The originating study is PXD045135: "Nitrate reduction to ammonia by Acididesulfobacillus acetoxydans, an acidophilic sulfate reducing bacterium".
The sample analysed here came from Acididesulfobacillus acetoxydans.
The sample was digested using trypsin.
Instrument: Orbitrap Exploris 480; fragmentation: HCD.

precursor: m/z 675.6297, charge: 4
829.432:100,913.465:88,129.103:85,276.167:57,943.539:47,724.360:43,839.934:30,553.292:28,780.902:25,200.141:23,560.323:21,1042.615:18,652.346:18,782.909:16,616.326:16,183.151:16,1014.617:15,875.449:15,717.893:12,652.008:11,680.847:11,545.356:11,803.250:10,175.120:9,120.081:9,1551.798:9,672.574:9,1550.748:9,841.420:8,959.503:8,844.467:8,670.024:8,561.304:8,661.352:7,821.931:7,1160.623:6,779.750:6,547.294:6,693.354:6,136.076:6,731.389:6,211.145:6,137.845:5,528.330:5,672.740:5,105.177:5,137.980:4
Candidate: VLVRVDFNVPLSEGGQITDDTRIR (highly likely)
Elemental formula: C117H195N35O38
Precursor mass error: +18.3 ppm
Share of listed intensity explained: 38%
Bond coverage: 8 of 23
Protein match: Phosphoglycerate kinase (pgk, A0A8S0WDY2)
Neutral mass: 2698.490 Da
Explained peaks:
175.120  y1+
545.356  y4+
616.326  y11++
680.847  y12++
724.360  y13++
780.902  y14++
829.432  y15++
553.292  y15+++
943.539  b8+
1042.615  b9+
528.330  y4-NH3+
1014.617  a9+
120.081  immonium F